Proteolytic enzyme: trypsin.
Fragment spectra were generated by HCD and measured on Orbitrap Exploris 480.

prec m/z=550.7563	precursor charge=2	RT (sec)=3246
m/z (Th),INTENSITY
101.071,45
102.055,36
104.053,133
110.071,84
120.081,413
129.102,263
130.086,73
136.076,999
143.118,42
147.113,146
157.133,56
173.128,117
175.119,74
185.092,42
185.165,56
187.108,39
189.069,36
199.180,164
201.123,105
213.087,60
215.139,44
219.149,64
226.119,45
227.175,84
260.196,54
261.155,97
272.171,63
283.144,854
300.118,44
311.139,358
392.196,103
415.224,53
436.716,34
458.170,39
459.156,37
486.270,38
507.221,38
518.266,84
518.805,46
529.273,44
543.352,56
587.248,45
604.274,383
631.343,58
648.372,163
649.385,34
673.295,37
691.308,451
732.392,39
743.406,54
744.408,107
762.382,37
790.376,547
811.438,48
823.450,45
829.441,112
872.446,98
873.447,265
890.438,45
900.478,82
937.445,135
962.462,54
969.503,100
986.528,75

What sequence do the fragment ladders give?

The neutral mass is 1099.498 Da for the 2+ precursor at m/z 550.7563.

y series, C-terminal end first, starting from the mass of water plus a proton (19.018):
y1 147.113: +128.095 = K
y2 261.155: +114.042 = N
y3 392.196: +131.041 = M
y4 507.221: +115.025 = D
y5 604.274: +97.053 = P
y6 691.308: +87.034 = S
y7 790.376: +99.068 = V
y8 937.445: +147.069 = F
Interval from the last y ion to the full peptide (MH+): 163.06 = Y

YFVSPDMNK matches; calculated mass 1099.501 Da.

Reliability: firm
Labelled peaks: 147.11 [y1 +K], 261.16 [y2 +N], 392.20 [y3 +M], 507.22 [y4 +D], 604.27 [y5 +P], 691.31 [y6 +S], 790.38 [y7 +V], 937.45 [y8 +F], 311.14 [b2 +YF], 129.10 [y1-H2O], 130.09 [y1-NH3], 587.25 [y5-NH3], 673.30 [y6-H2O], 283.14 [a2], 185.09 [internal-SP], 187.11 [internal-VS], 213.09 [internal-PD], 300.12 [internal-SPD], 458.17 [internal-PDMN], 104.05 [imm. M], 120.08 [imm. F], 136.08 [imm. Y]